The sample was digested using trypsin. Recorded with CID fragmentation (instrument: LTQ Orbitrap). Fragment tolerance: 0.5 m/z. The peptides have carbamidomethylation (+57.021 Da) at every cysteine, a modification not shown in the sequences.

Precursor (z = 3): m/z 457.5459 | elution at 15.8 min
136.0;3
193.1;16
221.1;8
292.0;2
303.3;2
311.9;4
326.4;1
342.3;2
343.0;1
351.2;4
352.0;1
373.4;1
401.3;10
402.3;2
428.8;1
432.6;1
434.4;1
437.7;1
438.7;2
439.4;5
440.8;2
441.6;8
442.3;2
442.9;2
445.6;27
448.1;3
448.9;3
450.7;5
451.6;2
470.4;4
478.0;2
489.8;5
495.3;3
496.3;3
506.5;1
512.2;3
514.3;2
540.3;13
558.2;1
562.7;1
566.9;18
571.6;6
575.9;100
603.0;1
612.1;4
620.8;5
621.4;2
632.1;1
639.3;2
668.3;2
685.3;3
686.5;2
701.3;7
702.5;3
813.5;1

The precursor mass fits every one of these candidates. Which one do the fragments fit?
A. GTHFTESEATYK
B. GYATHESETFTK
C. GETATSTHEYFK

B.

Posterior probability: 0.99
Fragment assignments: 136.0 is Y immonium; 193.1 is a2; 221.1 is b2; 489.8 is y8^2; 496.3 is y4; 512.2 is b5-H2O; 540.3 is y9^2; 566.9 is y10-H2O^2; 575.9 is y10^2